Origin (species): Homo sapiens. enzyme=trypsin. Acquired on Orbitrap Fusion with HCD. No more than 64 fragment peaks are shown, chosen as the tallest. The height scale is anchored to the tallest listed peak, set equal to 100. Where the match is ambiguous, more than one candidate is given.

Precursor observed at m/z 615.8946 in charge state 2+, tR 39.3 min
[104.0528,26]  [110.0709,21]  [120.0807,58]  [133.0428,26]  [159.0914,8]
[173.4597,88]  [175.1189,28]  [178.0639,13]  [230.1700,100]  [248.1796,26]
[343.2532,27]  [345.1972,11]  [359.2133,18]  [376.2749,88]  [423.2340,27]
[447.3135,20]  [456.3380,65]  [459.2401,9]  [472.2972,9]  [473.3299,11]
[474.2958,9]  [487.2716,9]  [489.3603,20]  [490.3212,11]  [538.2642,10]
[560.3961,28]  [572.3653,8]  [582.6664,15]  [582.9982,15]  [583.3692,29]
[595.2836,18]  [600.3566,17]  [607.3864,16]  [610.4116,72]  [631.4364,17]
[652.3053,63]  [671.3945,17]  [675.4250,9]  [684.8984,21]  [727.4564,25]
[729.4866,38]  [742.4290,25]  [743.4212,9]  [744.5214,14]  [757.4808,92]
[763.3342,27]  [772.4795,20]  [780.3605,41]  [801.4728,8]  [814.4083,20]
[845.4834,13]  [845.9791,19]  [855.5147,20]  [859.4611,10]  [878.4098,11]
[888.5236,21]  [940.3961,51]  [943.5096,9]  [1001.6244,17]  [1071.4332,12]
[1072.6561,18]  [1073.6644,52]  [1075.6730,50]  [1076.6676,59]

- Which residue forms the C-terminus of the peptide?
  K (lysine).

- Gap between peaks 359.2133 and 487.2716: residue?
  The residue mass of glutamine (Q) is 128.0586, which matches the gap of 128.0583.

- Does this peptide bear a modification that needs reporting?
  Yes: a TMT 6/10/11-plex tag on the N-terminus and a TMT 6/10/11-plex tag on K7.

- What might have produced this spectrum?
  [TMT6plex]-EQLAALK[TMT6plex] (prob. 0.99)

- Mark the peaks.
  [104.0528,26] [unassigned]  [110.0709,21] [unassigned]  [120.0807,58] [unassigned]  [133.0428,26] [unassigned]  [159.0914,8] [unassigned]
[173.4597,88] [unassigned]  [175.1189,28] [unassigned]  [178.0639,13] [unassigned]  [230.1700,100] [whole tag]  [248.1796,26] [unassigned]
[343.2532,27] [unassigned]  [345.1972,11] [unassigned]  [359.2133,18] [b1]  [376.2749,88] [y1]  [423.2340,27] [unassigned]
[447.3135,20] [unassigned]  [456.3380,65] [unassigned]  [459.2401,9] [unassigned]  [472.2972,9] [unassigned]  [473.3299,11] [unassigned]
[474.2958,9] [unassigned]  [487.2716,9] [b2]  [489.3603,20] [y2]  [490.3212,11] [unassigned]  [538.2642,10] [unassigned]
[560.3961,28] [y3]  [572.3653,8] [a3]  [582.6664,15] [unassigned]  [582.9982,15] [unassigned]  [583.3692,29] [unassigned]
[595.2836,18] [unassigned]  [600.3566,17] [b3]  [607.3864,16] [p-17^2]  [610.4116,72] [unassigned]  [631.4364,17] [y4]
[652.3053,63] [unassigned]  [671.3945,17] [b4]  [675.4250,9] [unassigned]  [684.8984,21] [unassigned]  [727.4564,25] [unassigned]
[729.4866,38] [unassigned]  [742.4290,25] [b5]  [743.4212,9] [unassigned]  [744.5214,14] [y5]  [757.4808,92] [unassigned]
[763.3342,27] [unassigned]  [772.4795,20] [unassigned]  [780.3605,41] [unassigned]  [801.4728,8] [unassigned]  [814.4083,20] [unassigned]
[845.4834,13] [unassigned]  [845.9791,19] [unassigned]  [855.5147,20] [b6]  [859.4611,10] [unassigned]  [878.4098,11] [unassigned]
[888.5236,21] [unassigned]  [940.3961,51] [unassigned]  [943.5096,9] [unassigned]  [1001.6244,17] [unassigned]  [1071.4332,12] [unassigned]
[1072.6561,18] [unassigned]  [1073.6644,52] [unassigned]  [1075.6730,50] [unassigned]  [1076.6676,59] [unassigned]

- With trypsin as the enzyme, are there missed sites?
  None present.

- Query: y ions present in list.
  y1, y2, y3, y4 and y5.

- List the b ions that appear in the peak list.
  b1, b2, b3, b4, b5 and b6.

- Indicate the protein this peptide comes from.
  ATPase inhibitor, mitochondrial (ATP5IF1, Q9UII2), residues 65 to 71.